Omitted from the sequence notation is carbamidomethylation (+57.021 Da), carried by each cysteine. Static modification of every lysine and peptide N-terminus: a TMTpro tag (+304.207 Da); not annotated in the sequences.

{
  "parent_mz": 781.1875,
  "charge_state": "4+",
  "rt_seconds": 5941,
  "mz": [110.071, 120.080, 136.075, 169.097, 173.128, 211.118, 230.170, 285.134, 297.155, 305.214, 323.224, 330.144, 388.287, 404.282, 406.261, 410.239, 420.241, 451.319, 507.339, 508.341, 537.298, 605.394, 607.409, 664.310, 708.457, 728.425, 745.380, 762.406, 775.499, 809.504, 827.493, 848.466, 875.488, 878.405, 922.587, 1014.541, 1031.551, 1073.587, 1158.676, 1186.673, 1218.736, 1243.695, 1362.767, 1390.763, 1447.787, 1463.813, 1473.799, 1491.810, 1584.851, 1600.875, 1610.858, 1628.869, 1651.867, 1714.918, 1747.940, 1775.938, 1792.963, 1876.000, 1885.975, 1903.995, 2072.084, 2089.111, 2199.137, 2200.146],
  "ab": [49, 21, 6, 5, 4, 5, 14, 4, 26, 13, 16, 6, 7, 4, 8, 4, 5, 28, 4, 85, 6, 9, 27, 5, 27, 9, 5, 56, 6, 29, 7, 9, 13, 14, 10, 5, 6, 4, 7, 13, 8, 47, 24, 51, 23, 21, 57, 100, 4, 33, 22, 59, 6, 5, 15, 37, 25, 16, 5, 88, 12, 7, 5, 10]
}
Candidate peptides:
1. DRADLPTLGFTHFQPAQLTTVGK, probability 99%
PTMs: only the fixed ones
Bond coverage: 18 of 22
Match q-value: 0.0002
From protein: Adenylosuccinate lyase (Adsl, P54822)
Protein positions: 148-170
Peak identities: 110.071 [Imm-H], 120.080 [Imm-F], 169.097 [internal-PA], 285.134 [internal-HF], 297.155 [internal-QPA], 305.214 [cleaved tag], 410.239 [internal-PAQL], 420.241 [b1], 451.319 [y1], 508.341 [y2], 537.298 [b7++], 607.409 [y3], 708.457 [y4], 745.380 [b4-NH3], 762.406 [b4], 809.504 [y5], 875.488 [b5], 922.587 [y6], 1073.587 [b7], 1158.676 [a8], 1186.673 [b8], 1218.736 [y9], 1243.695 [b9], 1362.767 [a10], 1390.763 [b10], 1463.813 [a11], 1473.799 [b11-H2O], 1491.810 [b11], 1600.875 [a12], 1610.858 [b12-H2O], 1628.869 [b12], 1747.940 [a13], 1775.938 [b13], 1876.000 [a14], 1885.975 [b14-H2O], 1903.995 [b14], 2072.084 [b16], 2200.146 [b17]

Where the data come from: Sample from Mus musculus. The sample: material: chondrocytes; extract: total protein (unenriched); fraction: 01. Protein cleavage by trypsin. The peptides were measured on Orbitrap Fusion Lumos.